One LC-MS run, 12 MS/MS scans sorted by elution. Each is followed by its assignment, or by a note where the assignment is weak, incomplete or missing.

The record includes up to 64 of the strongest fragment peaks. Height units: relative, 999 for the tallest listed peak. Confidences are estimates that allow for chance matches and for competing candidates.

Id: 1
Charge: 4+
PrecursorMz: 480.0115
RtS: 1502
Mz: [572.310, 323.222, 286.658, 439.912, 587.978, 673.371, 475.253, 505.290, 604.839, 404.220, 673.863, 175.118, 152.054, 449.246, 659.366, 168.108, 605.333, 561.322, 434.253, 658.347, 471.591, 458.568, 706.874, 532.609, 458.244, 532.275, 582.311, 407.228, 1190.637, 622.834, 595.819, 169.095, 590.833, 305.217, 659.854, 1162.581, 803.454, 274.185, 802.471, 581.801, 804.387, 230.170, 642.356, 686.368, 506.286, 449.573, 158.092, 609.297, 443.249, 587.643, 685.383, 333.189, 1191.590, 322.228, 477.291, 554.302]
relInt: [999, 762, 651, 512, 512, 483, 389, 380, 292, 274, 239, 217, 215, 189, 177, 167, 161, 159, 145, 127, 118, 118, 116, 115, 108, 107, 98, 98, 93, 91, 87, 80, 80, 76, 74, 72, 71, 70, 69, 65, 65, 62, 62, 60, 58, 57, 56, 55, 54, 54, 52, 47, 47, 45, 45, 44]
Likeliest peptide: no confident match

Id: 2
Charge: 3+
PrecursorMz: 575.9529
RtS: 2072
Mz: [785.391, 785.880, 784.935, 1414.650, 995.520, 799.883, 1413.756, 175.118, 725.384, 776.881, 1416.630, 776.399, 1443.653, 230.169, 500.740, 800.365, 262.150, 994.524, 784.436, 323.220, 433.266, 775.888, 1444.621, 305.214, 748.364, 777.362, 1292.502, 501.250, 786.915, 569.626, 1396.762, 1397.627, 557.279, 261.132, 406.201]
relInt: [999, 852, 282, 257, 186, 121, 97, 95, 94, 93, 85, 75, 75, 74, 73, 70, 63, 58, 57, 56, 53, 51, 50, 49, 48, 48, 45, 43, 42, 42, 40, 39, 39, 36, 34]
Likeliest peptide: none found

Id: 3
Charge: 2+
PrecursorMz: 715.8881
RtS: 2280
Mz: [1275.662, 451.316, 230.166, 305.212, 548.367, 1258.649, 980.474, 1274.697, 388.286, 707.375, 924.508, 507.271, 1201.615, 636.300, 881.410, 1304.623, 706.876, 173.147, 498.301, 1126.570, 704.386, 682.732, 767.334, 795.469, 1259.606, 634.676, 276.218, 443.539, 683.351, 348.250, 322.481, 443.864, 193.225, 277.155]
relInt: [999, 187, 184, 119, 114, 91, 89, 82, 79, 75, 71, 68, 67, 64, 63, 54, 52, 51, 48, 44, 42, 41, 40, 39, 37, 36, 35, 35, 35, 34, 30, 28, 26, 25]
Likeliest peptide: [TMTpro]-SDEMNVK[TMTpro]
Confidence in the match: uncertain
Also possible: none close
Identified fragments:
m/z 451.316: y1
m/z 795.469: y4
m/z 924.508: y5
m/z 507.271: b2
m/z 881.410: b5
m/z 980.474: b6
m/z 706.876: precursor-H2O^2
m/z 707.375: precursor-NH3^2
m/z 305.212: cleaved tag

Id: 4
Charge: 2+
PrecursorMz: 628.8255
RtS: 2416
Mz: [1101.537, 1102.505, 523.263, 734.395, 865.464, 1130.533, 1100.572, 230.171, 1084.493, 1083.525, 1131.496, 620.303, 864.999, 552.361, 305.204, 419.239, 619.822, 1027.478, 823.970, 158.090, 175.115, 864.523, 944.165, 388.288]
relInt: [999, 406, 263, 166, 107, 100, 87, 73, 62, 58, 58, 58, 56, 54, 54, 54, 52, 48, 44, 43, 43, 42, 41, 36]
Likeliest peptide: no peptide assigned

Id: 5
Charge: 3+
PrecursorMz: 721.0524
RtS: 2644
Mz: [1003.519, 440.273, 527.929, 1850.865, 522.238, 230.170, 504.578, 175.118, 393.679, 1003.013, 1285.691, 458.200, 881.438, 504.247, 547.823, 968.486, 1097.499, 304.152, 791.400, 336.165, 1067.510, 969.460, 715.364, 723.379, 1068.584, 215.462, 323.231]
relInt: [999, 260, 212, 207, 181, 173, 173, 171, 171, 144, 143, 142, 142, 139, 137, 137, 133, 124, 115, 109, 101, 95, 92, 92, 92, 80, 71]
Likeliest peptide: not identified

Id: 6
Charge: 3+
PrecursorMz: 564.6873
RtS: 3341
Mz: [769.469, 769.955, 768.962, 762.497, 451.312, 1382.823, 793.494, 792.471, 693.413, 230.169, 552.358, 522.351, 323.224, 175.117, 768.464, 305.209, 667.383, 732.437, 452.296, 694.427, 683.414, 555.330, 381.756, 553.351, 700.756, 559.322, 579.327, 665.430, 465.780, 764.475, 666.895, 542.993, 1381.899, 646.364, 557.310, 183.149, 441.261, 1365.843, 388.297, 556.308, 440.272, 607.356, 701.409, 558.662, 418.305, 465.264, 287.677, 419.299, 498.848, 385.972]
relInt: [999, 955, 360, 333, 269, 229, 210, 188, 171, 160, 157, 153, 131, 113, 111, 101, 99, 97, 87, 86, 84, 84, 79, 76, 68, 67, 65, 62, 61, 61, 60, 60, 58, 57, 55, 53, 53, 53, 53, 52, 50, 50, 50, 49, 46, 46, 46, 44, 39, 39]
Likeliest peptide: [TMTpro]-FIQVHPITK[TMTpro] with an M+1 precursor
Confidence in the match: favoured
Also possible: none close
Identified fragments:
m/z 451.312: y1
m/z 552.358: y2
m/z 762.497: y4
m/z 693.413: b3
m/z 555.330: y7-NH3^2
m/z 305.209: cleaved tag

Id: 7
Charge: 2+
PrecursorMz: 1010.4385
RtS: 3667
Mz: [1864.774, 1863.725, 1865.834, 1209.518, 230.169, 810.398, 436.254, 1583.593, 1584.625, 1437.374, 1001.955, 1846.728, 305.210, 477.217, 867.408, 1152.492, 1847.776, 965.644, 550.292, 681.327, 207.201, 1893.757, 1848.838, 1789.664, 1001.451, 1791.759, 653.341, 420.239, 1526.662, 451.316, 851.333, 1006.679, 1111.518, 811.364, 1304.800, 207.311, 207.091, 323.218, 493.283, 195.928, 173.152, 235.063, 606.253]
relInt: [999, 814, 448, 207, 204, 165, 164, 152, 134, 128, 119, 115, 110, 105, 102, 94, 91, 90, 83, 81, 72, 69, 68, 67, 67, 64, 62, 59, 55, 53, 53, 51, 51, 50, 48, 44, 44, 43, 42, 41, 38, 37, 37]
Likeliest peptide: unassigned

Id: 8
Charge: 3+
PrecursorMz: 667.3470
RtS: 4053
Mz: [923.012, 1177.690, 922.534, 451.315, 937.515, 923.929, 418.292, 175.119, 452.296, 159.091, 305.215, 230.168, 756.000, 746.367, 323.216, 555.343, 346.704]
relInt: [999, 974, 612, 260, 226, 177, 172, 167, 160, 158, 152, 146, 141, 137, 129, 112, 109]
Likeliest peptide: unassigned

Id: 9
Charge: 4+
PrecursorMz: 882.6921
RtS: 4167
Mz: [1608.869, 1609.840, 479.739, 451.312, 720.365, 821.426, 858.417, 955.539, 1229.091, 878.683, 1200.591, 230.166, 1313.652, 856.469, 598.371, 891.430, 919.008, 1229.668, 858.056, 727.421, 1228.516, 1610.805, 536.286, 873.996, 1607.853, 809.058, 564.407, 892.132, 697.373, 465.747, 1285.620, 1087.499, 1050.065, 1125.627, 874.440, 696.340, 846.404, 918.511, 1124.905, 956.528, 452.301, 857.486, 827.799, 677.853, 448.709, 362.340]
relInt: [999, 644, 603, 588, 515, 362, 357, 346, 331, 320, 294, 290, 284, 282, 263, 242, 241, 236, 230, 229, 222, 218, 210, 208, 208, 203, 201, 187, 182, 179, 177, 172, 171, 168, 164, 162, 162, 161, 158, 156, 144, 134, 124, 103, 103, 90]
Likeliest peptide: not identified

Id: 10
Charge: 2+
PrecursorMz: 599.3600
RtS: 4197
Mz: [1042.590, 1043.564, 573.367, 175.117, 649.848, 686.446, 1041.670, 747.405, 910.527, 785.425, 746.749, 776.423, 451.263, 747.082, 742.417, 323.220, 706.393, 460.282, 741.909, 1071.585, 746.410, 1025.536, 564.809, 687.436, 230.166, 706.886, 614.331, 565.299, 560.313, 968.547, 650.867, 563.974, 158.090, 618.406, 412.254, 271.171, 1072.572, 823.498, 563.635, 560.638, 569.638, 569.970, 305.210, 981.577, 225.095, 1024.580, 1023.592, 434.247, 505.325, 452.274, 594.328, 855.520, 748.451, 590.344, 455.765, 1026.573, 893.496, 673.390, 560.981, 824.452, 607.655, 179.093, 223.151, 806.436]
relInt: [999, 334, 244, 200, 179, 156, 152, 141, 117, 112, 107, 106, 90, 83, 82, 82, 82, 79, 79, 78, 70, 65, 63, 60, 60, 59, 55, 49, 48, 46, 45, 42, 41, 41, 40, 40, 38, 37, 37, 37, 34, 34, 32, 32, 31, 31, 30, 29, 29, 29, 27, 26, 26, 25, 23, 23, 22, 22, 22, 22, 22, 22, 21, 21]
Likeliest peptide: [TMTpro]-SILEYLR
Confidence in the match: favoured
Also possible: none close
Identified fragments:
m/z 175.117: y1
m/z 451.263: y3
m/z 505.325: b2
m/z 618.406: b3
m/z 1023.592: b6
m/z 158.090: y1-NH3
m/z 271.171: y2-NH3
m/z 590.344: precursor-H2O^2
m/z 305.210: cleaved tag

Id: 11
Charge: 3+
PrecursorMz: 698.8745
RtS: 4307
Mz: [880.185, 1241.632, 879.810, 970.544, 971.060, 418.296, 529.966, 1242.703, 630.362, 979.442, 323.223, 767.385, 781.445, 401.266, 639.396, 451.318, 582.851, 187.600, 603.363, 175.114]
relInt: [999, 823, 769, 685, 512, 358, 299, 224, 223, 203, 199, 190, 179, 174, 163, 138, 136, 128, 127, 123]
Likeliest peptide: no reliable match

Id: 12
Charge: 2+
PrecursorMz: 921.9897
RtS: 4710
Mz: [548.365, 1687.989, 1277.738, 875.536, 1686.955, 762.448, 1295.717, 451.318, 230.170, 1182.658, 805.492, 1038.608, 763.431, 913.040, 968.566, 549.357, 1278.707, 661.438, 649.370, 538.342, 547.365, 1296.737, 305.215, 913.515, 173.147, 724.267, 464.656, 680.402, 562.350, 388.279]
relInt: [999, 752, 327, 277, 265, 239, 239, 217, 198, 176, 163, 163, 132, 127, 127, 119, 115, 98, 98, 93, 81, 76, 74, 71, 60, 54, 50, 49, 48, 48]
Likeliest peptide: unknown

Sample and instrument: The study's record names Homo sapiens and Bos taurus. Tryptic digests labelled with TMTpro, quenched/treated with Tris, hydroxylamine or methylamine (or methanol, ammonium hydroxide for protein mix, 3 h); channels pooled and phosphopeptides enriched with magnetic Zr IMAC beads; LC-MS/MS on Orbitrap Ascend. Experimental condition: strain: Expi293; material: cell line tryptic peptides; treatment: Tris quench. The enzyme used for digestion was trypsin. Tandem mass spectra were obtained on Orbitrap Ascend by means of HCD fragmentation.